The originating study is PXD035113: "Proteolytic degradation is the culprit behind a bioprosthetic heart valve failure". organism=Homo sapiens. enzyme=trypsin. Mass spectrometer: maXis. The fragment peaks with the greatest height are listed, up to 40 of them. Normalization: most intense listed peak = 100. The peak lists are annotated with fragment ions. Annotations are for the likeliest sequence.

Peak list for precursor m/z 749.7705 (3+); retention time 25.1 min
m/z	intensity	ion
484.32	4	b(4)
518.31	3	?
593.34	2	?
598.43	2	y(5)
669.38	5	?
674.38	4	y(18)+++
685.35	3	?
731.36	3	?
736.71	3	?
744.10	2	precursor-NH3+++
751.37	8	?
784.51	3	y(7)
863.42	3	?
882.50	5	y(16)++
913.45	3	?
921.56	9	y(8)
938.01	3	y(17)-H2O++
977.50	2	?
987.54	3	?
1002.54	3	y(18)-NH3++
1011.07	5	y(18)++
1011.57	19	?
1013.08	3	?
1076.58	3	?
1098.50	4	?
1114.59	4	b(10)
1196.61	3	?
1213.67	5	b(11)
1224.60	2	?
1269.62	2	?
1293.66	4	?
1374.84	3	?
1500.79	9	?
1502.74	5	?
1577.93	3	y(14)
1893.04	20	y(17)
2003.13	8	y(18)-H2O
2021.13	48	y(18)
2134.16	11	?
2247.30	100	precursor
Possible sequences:
#1 LIKEGETITEVIHGEPIIKK | 90%
Calculated monoisotopic mass: 2246.2886 Da
Matched intensity: 69%
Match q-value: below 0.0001
Protein match: Periostin (POSTN, Q15063)
Order not shown by the fragments: G5-E6, T7-E10, G14-E15, P16-K20